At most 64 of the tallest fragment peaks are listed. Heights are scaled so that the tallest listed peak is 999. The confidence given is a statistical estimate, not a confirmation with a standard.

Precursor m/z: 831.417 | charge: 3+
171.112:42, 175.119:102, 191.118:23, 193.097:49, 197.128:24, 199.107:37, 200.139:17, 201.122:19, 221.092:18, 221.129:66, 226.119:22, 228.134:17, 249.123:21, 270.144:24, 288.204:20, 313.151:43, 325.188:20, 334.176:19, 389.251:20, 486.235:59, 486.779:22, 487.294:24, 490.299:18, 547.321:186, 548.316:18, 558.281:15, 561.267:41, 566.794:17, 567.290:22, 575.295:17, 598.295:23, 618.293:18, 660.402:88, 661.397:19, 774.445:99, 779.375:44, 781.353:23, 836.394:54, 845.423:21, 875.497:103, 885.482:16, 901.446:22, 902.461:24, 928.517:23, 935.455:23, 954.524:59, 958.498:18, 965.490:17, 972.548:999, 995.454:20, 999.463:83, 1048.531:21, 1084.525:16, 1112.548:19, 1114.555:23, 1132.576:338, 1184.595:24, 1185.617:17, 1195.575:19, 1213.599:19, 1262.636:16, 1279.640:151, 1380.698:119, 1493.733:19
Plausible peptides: {"FAKM(+15.99)DGLGYLTFC(+57.02)PTNLGTTLR": "confident, 99%"}
Mods: oxidation on M4 and carbamidomethylation on C13
Elemental formula: C111H174N28O33S2
Calculated monoisotopic mass: 2491.2240 Da
Share of listed intensity explained: 81%
Bond coverage: 15 of 21
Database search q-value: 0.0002
From protein: Arginine kinase (DPMN_045310, A0A9D4I1A3)
Taxon: Dreissena polymorpha
Observed mass: 2491.229 Da
Order taken from the database: F1-L7
Annotation: int GL = 171.112 | y1 = 175.119 | a2 = 191.118 | int GY-CO = 193.097 | int PT = 199.107 | int AK = 200.139 | int GY = 221.092 | int TF-CO = 221.129 | int NL = 228.134 | int TF = 249.123 | y2 = 288.204 | int PTN = 313.151 | int LGY = 334.176 | y3 = 389.251 | y9(2+) = 486.779 | y4 = 490.299 | y5 = 547.321 | y10-NH3(2+) = 558.281 | y10(2+) = 566.794 | y10(2+) 13C = 567.290 | b11-H2O(2+) = 598.295 | y6 = 660.402 | y7 = 774.445 | b7 = 779.375 | b8 = 836.394 | y8 = 875.497 | y9 = 972.548 | b9 = 999.463 | b10 = 1112.548 | y10 = 1132.576 | b11-H2O = 1195.575 | b11 = 1213.599 | y11 = 1279.640 | y12 = 1380.698

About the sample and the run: Organism(s): Dreissena polymorpha. Digestion enzyme: trypsin. What were the spectra measured on? Q Exactive HF.